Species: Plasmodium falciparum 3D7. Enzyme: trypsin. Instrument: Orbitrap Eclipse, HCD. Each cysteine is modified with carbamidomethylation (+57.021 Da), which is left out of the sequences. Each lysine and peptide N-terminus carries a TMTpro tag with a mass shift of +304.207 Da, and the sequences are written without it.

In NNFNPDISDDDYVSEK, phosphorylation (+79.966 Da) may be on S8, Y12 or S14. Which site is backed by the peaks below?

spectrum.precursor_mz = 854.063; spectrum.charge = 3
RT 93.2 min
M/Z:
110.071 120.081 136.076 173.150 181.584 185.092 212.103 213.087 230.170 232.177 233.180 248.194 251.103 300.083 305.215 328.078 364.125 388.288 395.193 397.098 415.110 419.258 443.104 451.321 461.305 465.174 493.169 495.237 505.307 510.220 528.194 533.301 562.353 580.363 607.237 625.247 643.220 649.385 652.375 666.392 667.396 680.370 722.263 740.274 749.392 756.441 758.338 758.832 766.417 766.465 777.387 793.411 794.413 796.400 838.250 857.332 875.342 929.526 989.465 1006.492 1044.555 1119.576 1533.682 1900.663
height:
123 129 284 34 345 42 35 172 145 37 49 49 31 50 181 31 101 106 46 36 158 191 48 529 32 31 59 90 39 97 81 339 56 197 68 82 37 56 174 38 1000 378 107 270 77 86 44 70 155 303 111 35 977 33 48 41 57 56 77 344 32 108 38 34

The modification resides on S8; written in full, NNFNPDIS(+79.97)DDDYVSEK. Modification at S8 explains y5 at 929.526 and y6 at 1044.555; modification at Y12 does not. The assignment to S8 agrees with y3 at 667.396, y4 at 766.465 and y5 at 929.526, while the assignment to S14 does not.

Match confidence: 0.99
Explained peaks:
m/z 120.081: imm(F)
m/z 136.076: imm(Y)
m/z 185.092: internal-PD-CO
m/z 212.103: internal-NP
m/z 213.087: internal-PD
m/z 305.215: whole tag
m/z 419.258: b1
m/z 451.321: y1
m/z 493.169: internal-PDIS(+79.97)
m/z 505.307: a2
m/z 533.301: b2
m/z 562.353: y2-H2O
m/z 580.363: y2
m/z 649.385: y3-H2O
m/z 652.375: a3
m/z 667.396: y3
m/z 680.370: b3
m/z 766.417: a4
m/z 766.465: y4
m/z 777.387: b4-NH3
m/z 794.413: b4
m/z 929.526: y5
m/z 989.465: b6-NH3
m/z 1006.492: b6
m/z 1044.555: y6
m/z 1119.576: b7
m/z 1533.682: b11-H3PO4